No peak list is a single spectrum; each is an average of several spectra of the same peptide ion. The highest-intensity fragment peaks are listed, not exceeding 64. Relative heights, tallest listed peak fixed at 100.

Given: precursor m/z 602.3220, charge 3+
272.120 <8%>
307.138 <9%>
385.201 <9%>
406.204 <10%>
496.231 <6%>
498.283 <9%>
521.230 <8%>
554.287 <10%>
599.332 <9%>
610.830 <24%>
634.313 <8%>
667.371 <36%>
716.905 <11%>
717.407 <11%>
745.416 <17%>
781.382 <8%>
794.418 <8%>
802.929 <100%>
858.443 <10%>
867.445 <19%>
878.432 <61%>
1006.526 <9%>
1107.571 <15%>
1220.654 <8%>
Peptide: AEN(+0.98)GVILTKPFLDVC(+57.02)K
Confidence: confident, 99%
Modified residues: deamidation on N3 and carbamidomethylation on C15 | Elemental formula: C81H133N19O25S | Theoretical neutral mass: 1803.9441 Da | Explained intensity: 94% | Stretches of unproven order: C15-K16
Fragment annotation: {"307.14": "y2", "406.20": "y3", "521.23": "y4", "634.31": "y5", "781.38": "y6", "878.43": "y7", "1006.53": "y8", "1107.57": "y9", "554.29": "y9++", "1220.65": "y10", "610.83": "y10++", "667.37": "y11++", "716.91": "y12++", "745.42": "y13++", "802.93": "y14++", "867.45": "y15++", "794.42": "y14-NH3++", "858.44": "y15-H2O++", "272.12": "int. N(+0.98)GV", "385.20": "int. N(+0.98)GVI", "717.41": "y12++ iso1"}

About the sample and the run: The sample under study is from Zea mays. The spectra were recorded with CID fragmentation.